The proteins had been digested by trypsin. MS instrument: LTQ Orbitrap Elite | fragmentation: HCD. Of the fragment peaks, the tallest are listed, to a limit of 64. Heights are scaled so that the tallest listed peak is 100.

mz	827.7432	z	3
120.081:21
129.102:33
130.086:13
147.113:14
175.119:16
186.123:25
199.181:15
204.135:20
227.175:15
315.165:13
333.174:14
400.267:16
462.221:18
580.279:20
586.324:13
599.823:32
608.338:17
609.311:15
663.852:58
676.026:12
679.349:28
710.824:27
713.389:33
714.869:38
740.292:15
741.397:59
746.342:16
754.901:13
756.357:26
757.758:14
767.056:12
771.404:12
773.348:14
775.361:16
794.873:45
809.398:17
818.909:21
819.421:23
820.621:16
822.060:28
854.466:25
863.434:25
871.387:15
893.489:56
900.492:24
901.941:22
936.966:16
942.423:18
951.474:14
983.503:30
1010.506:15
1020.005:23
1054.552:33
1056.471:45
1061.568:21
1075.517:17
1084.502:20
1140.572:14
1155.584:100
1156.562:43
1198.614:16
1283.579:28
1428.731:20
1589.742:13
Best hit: GKEQHVTIPAHQVNADFFEEGK
Confidence in the match: 0.99
PTMs: none; Calculated monoisotopic mass: 2480.2084 Da; Precursor error: -0.3 ppm; Matched intensity: 53%; Bond coverage: 19 of 21; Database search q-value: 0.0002; Order taken from the database: G1-K2, T7-I8
Annotated peaks:
663.852  b12^2
893.489  b8
794.873  y14^2
1056.471  y9
129.102  y1-H2O
713.389  b13^2
599.823  b11^2
679.349  b6
822.060  prec-NH3^3
1283.579  y11
710.824  y12^2
756.357  y6
863.434  b16^2
186.123  b2
1020.005  y18^2
901.941  y16^2
120.081  F immonium
1061.568  b10
580.279  b5
204.135  y2
462.221  y4
942.423  y8
1075.517  y19-NH3^2
1198.614  b11
936.966  b17^2
746.342  y13^2
871.387  y7
1010.506  b18^2
333.174  y3
951.474  y17^2
147.113  y1
130.086  y1-NH3
315.165  b3